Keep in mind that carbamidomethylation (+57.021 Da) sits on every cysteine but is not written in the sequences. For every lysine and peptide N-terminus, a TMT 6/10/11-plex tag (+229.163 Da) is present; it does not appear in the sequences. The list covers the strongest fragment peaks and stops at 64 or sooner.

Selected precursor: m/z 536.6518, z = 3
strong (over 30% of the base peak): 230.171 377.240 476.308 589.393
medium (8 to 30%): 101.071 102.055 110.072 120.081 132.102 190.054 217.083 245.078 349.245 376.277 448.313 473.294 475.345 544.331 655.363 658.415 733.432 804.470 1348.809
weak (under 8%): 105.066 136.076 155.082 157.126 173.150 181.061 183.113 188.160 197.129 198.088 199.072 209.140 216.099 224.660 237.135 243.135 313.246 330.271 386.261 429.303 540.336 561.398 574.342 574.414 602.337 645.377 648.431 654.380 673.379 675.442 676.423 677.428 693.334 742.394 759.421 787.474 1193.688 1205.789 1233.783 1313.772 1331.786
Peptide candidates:
1. FVLSQAKDEL (prob. 99%)
PTMs: only the fixed ones | Calculated mass: 1606.9336 Da | Mass error: -0.0 ppm | Share of listed intensity explained: 69% | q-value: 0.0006 | Protein match: Thioredoxin domain-containing protein 5 (TXNDC5, Q8NBS9) | Residues: 423-432 | Observed mass: 1606.934 Da | Order not fixed by the main ion series: Q5-A6, K7-E9
Annotated peaks: y1 at 132.10, y4 at 733.43, b1 at 377.24, b2 at 476.31, b3 at 589.39, b4 at 676.42, y2-H2O at 243.14, b4-H2O at 658.42, a1 at 349.25, a2 at 448.31, a3 at 561.40, a4 at 648.43, int SQ-H2O at 198.09, int SQ at 216.10, int DE-CO at 217.08, int DE at 245.08, int AK at 429.30, int KD at 473.29, int AKD at 544.33, int KDE at 602.34, imm Q at 101.07, imm E at 102.06, imm F at 120.08, tag ion at 230.17

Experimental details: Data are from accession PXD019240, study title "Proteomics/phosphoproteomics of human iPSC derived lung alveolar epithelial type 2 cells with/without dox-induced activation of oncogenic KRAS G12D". This sample is of Homo sapiens origin. Sample details: strain: iPSC line with NKX2-1 GFP and SFTPC tdTomato reporters; material: iPSC-derived alveolar epithelial type 2 cells; genotype: doxycycline-inducible KRAS G12D in AAVS1; extract: whole proteome; tmt mix: doxycycline vs vehicle. The protease used was trypsin. Recorded on Q Exactive HF-X. Peaks come from MaxQuant's processed lists, in which most multiply charged fragments are given as 1+.